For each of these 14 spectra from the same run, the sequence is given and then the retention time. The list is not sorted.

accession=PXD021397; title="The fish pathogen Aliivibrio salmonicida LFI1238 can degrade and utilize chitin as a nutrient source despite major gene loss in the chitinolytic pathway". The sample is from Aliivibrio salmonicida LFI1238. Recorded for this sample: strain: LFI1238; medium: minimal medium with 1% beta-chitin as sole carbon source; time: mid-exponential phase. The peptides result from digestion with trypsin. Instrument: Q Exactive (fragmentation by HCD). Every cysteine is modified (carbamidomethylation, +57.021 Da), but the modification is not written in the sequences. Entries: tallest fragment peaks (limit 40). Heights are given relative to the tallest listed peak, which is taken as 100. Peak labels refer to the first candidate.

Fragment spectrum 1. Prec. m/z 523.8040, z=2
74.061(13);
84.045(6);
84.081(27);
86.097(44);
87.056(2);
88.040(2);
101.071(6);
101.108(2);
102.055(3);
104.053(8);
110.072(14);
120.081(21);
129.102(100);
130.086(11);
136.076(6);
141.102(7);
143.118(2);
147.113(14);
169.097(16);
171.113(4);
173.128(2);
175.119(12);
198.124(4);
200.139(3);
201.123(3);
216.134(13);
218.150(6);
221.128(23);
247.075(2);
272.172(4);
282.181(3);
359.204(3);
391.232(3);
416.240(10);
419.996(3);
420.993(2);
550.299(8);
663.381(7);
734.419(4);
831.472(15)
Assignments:
Imm-L/I	86.10
Imm-K-NH3	84.08
Imm-F	120.08
y7	831.47
b2	216.13
y1	175.12
y7²⁺	416.24
y4	550.30
y5	663.38
b2-H2O	198.12
y6	734.42
y6-NH3²⁺	359.20
int PAI	282.18
Imm-K	101.11
Imm-D	88.04
Ranked matches:
1. SKPAIFIDR (0.99)
Retention time: 18.3 min

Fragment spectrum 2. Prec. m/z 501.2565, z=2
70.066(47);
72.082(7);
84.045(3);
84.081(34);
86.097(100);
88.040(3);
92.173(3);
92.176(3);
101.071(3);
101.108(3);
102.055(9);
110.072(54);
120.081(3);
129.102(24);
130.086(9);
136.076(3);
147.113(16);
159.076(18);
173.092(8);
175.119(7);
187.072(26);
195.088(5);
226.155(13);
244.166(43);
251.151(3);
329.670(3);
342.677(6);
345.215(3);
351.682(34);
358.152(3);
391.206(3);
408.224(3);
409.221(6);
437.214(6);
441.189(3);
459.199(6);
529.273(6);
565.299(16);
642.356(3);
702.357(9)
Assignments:
Imm-L/I	86.10
Imm-H	110.07
Imm-P	70.07
y2	244.17
y6²⁺	351.68
Imm-K-NH3	84.08
b2	187.07
y1-H2O	129.10
a2	159.08
y5	565.30
y1	147.11
y2-H2O	226.16
y6	702.36
y1-NH3	130.09
int HGYT	459.20
y6-H2O²⁺	342.68
b4	437.21
a4	409.22
int HG	195.09
y7²⁺	408.22
int LH	251.15
Imm-K	101.11
a1	88.04
int HGY	358.15
Imm-Y	136.08
y3	345.22
Ranked matches:
1. DALHGYTPK (0.99)
Retention time: 14.4 min

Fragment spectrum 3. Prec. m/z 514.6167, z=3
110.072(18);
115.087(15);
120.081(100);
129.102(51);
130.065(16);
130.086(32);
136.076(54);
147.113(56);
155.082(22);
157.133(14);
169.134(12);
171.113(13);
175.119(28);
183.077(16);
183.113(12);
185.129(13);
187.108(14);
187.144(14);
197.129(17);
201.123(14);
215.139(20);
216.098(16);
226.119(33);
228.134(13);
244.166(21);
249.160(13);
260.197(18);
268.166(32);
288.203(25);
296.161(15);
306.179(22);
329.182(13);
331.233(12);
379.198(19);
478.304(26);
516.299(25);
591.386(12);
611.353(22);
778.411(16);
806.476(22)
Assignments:
Imm-F	120.08
y1	147.11
y1-H2O	129.10
int PQ	226.12
a3	268.17
y1-NH3	130.09
y4	478.30
y9²⁺	516.30
a2	155.08
y7	806.48
int IT	215.14
b4-H2O	379.20
y2	260.20
int IT-H2O	197.13
b2	183.08
int TN	216.10
b3	296.16
int AI-CO	157.13
int IT-CO	187.14
int ITN	329.18
int AI	185.13
y3	331.23
y5	591.39
Ranked matches:
1. [-17.0265]-QAITNPQNTLFAIK (0.99)
Retention time: 52.6 min

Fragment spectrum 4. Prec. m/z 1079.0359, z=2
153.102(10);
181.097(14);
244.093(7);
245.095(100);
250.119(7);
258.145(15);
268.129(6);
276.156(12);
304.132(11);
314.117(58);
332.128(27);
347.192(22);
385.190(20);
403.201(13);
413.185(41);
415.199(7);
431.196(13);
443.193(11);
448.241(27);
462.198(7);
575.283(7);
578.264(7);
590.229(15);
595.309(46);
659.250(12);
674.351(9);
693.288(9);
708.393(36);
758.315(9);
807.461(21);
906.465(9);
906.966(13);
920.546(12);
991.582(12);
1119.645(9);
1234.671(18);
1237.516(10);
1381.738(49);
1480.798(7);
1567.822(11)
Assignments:
int PM[+15.9949]	245.10
int PM[+15.9949]S-H2O	314.12
y12	1381.74
y5	595.31
y6	708.39
int PM[+15.9949]S	332.13
y4	448.24
y3	347.19
y7	807.46
y11	1234.67
y2-H2O	258.15
b5	590.23
int PM[+15.9949]SV	431.20
y16²⁺ M+1	906.97
y8	920.55
b6-H2O	659.25
y9	991.58
y2	276.16
b4	443.19
b11	1237.52
y16²⁺	906.47
b7-H2O	758.32
y10	1119.65
int PM[+15.9949]SVFD	693.29
int DQ	244.09
int PM[+15.9949]SVF	578.26
int FDQA	462.20
a4	415.20
y13	1480.80
Ranked matches:
1. [-17.0265]-QYAPM[+15.9949]SVFDQALVIFTAEK (0.99)
Retention time: 78.2 min

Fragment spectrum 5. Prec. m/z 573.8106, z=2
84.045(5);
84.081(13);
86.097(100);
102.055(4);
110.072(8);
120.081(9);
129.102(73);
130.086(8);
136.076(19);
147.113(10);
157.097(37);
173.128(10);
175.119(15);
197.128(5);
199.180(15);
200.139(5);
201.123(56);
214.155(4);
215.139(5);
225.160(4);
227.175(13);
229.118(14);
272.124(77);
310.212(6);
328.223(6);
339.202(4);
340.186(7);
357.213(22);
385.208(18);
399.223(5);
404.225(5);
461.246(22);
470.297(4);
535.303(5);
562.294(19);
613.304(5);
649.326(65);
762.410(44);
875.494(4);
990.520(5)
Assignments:
Imm-L/I	86.10
b3	272.12
a2	129.10
y7	649.33
int LS	201.12
y8	762.41
b2	157.10
a4	357.21
y5	461.25
y6	562.29
b4	385.21
y1	175.12
int IL-CO	199.18
int DI	229.12
int IL	227.18
int LS-CO	173.13
y4	404.23
y10	990.52
y9	875.49
Ranked matches:
1. GVDILSTGGTAR (0.99)
Retention time: 23.4 min

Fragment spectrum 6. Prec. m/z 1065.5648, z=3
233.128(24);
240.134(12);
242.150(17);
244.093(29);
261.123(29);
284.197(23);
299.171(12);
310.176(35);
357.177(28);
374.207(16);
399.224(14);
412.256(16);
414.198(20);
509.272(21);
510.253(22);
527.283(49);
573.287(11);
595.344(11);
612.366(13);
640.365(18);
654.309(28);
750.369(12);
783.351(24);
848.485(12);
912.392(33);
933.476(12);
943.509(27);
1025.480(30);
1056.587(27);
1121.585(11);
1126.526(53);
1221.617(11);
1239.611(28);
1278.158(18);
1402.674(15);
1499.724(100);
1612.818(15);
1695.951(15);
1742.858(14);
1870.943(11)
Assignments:
y13	1499.72
y10	1126.53
b5	527.28
y2	310.18
y8	912.39
y9	1025.48
int PY	261.12
int QD	244.09
int LQD	357.18
y11	1239.61
y6	654.31
int PY-CO	233.13
y7	783.35
b3	284.20
y4	510.25
b5-H2O	509.27
int GLQD	414.20
y22²⁺	1278.16
b6	640.37
int LQ	242.15
b4	412.26
int LPY	374.21
y12	1402.67
b15	1695.95
y14	1612.82
y13²⁺	750.37
int GLQ	299.17
b15²⁺	848.49
y21²⁺	1221.62
Ranked matches:
1. LGLQDILSDEKIKELPYLTLEEGSAEYK (0.99)
Retention time: 56.0 min

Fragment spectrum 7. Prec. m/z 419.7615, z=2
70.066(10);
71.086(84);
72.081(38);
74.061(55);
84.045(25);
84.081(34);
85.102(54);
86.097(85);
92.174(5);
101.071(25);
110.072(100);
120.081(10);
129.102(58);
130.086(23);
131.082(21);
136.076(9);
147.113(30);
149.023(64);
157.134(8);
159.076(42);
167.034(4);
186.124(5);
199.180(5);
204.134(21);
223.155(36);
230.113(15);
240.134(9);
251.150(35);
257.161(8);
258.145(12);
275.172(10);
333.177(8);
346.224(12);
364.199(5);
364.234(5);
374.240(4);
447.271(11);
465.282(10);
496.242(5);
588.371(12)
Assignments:
Imm-H	110.07
Imm-L/I	86.10
y1-H2O	129.10
Imm-T	74.06
Imm-V	72.08
a2	223.16
b2	251.15
Imm-K-NH3	84.08
y1	147.11
Imm-Q-NH3	84.05
Imm-Q	101.07
y1-NH3	130.09
y2-NH3	258.15
b3-H2O	346.22
y5	588.37
b4-H2O	447.27
b4	465.28
y2	275.17
y2-H2O	257.16
b3	364.23
y3	374.24
Ranked matches:
1. HLLTVQK (0.99)
Retention time: 13.7 min

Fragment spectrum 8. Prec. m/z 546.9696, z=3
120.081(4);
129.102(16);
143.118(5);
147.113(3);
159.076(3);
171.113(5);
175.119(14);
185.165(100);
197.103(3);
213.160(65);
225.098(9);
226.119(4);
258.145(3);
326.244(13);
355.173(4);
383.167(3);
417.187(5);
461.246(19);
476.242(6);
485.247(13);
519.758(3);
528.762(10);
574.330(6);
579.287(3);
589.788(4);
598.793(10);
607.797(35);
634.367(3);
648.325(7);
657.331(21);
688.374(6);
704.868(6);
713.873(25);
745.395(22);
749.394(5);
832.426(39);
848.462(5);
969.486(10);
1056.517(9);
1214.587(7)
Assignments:
a2	185.17
b2	213.16
y9	832.43
y13²⁺	607.80
y15²⁺	713.87
y8	745.40
y14²⁺	657.33
y5	461.25
y1	175.12
y10²⁺	485.25
b3	326.24
y13-H2O²⁺	598.79
y10	969.49
y11²⁺	528.76
y11	1056.52
int SH	225.10
y14-H2O²⁺	648.33
y13	1214.59
y10-H2O²⁺	476.24
y6	574.33
y15-H2O²⁺	704.87
y7	688.37
int IG-CO	143.12
int IG	171.11
int VGT	258.15
int GT	159.08
y12²⁺	579.29
int GTSH	383.17
y11-H2O²⁺	519.76
int SH-CO	197.10
Ranked matches:
1. IVLVGTSHSGNIGSAAR (0.99)
Retention time: 18.9 min

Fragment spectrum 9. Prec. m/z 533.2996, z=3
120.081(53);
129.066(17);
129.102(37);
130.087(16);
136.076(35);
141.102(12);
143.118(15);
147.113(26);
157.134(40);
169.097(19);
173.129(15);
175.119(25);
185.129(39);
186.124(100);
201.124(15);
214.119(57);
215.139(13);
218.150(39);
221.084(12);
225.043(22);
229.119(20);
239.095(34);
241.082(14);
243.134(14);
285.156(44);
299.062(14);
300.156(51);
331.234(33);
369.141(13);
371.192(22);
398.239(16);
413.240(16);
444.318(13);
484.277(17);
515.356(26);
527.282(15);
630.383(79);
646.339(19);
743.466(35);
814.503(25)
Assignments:
a2	186.12
y6	630.38
b2	214.12
int AID	300.16
b3	285.16
int AL-CO	157.13
y2	218.15
int AL	185.13
y1-H2O	129.10
y7	743.47
y3	331.23
y1	147.11
y5	515.36
y8	814.50
int AIDA	371.19
int ID	229.12
b4	398.24
y1-NH3	130.09
int VALE	413.24
b5	527.28
y2-NH3	201.12
int LE	243.13
int LE-CO	215.14
y4	444.32
Ranked matches:
1. NVALEEQAIDAILAK (0.99)
Retention time: 52.3 min

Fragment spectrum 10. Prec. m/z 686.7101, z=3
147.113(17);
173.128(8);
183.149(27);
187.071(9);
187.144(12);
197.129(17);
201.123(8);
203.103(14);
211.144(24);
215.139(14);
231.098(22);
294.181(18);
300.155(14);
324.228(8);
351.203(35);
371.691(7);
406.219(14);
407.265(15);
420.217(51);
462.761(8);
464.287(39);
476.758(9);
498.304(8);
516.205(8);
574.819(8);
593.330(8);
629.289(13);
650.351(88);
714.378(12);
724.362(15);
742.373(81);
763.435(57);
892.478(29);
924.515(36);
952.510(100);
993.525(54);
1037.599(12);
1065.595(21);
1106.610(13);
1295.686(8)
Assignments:
b8	952.51
y6	650.35
b6	742.37
y7	763.44
y9	993.53
b7²⁺	420.22
y4	464.29
a8	924.52
y3	351.20
y8	892.48
int LP-CO	183.15
int LP	211.14
int TE	231.10
b9	1065.60
y2	294.18
y1	147.11
int IT-H2O	197.13
b6-H2O	724.36
int TE-CO	203.10
int ELG	300.16
int IT	215.14
y10	1106.61
b5	629.29
a6	714.38
a9	1037.60
int IT-CO	187.14
b8²⁺	476.76
int GE	187.07
b10-H2O²⁺	574.82
b4	516.21
b11	1295.69
y5	593.33
int LLP	324.23
int DRLL	498.30
b6²⁺	371.69
Ranked matches:
1. EDDRLLPIITELGELGFK (0.99)
Retention time: 66.6 min

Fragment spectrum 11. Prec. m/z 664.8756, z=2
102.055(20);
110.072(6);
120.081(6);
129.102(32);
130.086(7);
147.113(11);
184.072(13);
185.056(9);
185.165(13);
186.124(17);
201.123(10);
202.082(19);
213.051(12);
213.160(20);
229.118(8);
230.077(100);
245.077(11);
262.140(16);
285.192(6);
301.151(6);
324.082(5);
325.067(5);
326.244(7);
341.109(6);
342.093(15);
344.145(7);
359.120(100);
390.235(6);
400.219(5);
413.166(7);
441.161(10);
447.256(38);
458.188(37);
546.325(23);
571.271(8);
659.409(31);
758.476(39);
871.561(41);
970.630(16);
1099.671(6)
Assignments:
b2	230.08
b3	359.12
y8	871.56
y7	758.48
y4	447.26
b4	458.19
y1-H2O	129.10
y6	659.41
y5	546.33
Imm-E	102.06
int VI	213.16
a2	202.08
int GK	186.12
y2	262.14
y9	970.63
b3-NH3	342.09
int VI-CO	185.17
b2-NH3	213.05
int DE	245.08
y1	147.11
int EV-CO	201.12
b4-NH3	441.16
b5	571.27
int EV	229.12
int DEV	344.15
y1-NH3	130.09
int IVL	326.24
int GKD	301.15
b3-H2O	341.11
y3	390.24
y10	1099.67
int VGK	285.19
int VGKD	400.22
Ranked matches:
1. NDEVIVLVGKDK (0.99)
Retention time: 22.8 min

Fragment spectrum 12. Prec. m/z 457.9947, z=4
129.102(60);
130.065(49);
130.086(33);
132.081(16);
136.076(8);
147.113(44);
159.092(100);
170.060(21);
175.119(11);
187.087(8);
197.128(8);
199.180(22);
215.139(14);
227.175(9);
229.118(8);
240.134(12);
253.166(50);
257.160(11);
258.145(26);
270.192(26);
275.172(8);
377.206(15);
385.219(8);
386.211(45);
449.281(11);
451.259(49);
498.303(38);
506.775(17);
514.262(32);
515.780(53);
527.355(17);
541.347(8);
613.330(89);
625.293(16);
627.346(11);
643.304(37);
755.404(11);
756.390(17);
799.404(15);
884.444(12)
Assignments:
Imm-W	159.09
b5	613.33
y1-H2O	129.10
y8²⁺	515.78
b2-NH3	253.17
y7²⁺	451.26
y1	147.11
b4	498.30
y1-NH3	130.09
int LRED	514.26
b2	270.19
y2-NH3	258.15
y8-H2O²⁺	506.78
b6	799.40
y2-H2O	257.16
int LD	229.12
y2	275.17
int RLD	385.22
Ranked matches:
1. LRLDDWELREDIQK (0.99)
Retention time: 31.1 min

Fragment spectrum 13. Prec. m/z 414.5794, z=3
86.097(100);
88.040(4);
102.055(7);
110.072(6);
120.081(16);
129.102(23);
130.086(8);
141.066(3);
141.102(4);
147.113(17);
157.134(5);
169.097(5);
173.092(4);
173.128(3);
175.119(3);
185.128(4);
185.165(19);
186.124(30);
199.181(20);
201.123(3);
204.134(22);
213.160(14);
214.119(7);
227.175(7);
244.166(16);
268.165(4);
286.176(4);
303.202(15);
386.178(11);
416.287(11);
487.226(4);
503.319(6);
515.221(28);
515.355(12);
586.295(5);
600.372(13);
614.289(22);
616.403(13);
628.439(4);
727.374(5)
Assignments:
Imm-L/I	86.10
y2-H2O	186.12
b4	515.22
y1-H2O	129.10
y2	204.13
b5	614.29
int VI-CO	185.17
y1	147.11
y3	303.20
int VI	213.16
y5	515.36
y4	416.29
b3	386.18
y1-NH3	130.09
Imm-E	102.06
b6	727.37
a5	586.30
y6	628.44
y3-NH3	286.18
a4	487.23
Imm-D	88.04
Ranked matches:
1. RNDEVIVLVGK (0.99)
Retention time: 23.1 min

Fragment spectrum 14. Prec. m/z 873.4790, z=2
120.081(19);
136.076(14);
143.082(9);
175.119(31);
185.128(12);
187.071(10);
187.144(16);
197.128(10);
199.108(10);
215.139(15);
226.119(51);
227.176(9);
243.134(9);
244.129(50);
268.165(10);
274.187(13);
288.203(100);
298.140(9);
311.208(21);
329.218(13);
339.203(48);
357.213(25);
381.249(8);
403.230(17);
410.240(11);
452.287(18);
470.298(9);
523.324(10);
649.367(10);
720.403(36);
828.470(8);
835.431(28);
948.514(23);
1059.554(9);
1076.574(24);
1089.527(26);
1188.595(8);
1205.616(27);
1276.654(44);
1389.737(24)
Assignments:
y2	288.20
b3-H2O	226.12
b3	244.13
b4-H2O	339.20
y11	1276.65
y6	720.40
y1	175.12
y7	835.43
y10	1205.62
b4	357.21
y12	1389.74
y9	1076.57
y8	948.51
Imm-F	120.08
b5-H2O	452.29
y3	403.23
int TI-CO	187.14
int TI	215.14
a4	329.22
int LA	185.13
int TI-H2O	197.13
int DA	187.07
y5	649.37
b6-H2O	523.32
b5	470.30
y9-NH3	1059.55
b2	143.08
int IL	227.18
y10-NH3	1188.60
Ranked matches:
1. AATILAEQLDAFVDLR (0.99)
Retention time: 59.2 min